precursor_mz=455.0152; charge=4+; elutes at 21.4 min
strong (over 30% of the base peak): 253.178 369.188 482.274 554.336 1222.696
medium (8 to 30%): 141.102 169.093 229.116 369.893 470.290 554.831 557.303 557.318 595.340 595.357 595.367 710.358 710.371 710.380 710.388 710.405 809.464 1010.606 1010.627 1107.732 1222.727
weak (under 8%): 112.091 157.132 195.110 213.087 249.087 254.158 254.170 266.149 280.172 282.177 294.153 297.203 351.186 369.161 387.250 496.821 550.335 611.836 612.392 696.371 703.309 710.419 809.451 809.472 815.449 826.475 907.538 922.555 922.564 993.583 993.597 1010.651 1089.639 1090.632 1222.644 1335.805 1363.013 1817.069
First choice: RPDIIDPAILRPGRLD
Chance of being right: 0.98
Elemental formula: C80H137N25O23
Monoisotopic mass: 1816.0319 Da
Precursor mass error: -0.1 ppm
Backbone bonds with an ion: 9 of 15
Residues the ladder does not order: R1-P2, L10-R11, P12-D16
Annotation: 557.303 -> y5, 826.475 -> y7 +LR, 470.290 -> y8^2 +I, 1010.606 -> y9 +A, 554.336 -> y10^2 +P, 369.893 -> y10^3, 1222.696 -> y11 +D, 611.836 -> y11^2, 1335.805 -> y12 +I, 254.158 -> b2 +RP, 369.188 -> b3 +D, 482.274 -> b4 +I, 595.357 -> b5 +I, 710.380 -> b6 +D, 229.116 -> y2-H2O, 696.371 -> y6-NH3, 809.464 -> y7-NH3, 922.555 -> y8-NH3, 993.583 -> y9-NH3, 1089.639 -> y10-H2O, 1090.632 -> y10-NH3, 351.186 -> b3-H2O, 213.087 -> internal PD, 282.177 -> internal PAI, 554.831 -> y10^2 isotope

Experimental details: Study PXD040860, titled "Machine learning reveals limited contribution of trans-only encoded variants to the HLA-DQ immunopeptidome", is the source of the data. Biological source: Homo sapiens. Sample conditions: run type: fraction series; strain: IHW09013; material: HLA-homozygous B lymphoblastoid cells; medium: RPMI with 15% fetal bovine serum and sodium pyruvate; extract: HLA-DQ-bound peptides (SPVL3 antibody affinity eluate); fraction: RP-HPLC fraction 22. No protease was added before measurement. Run on TripleTOF 5600.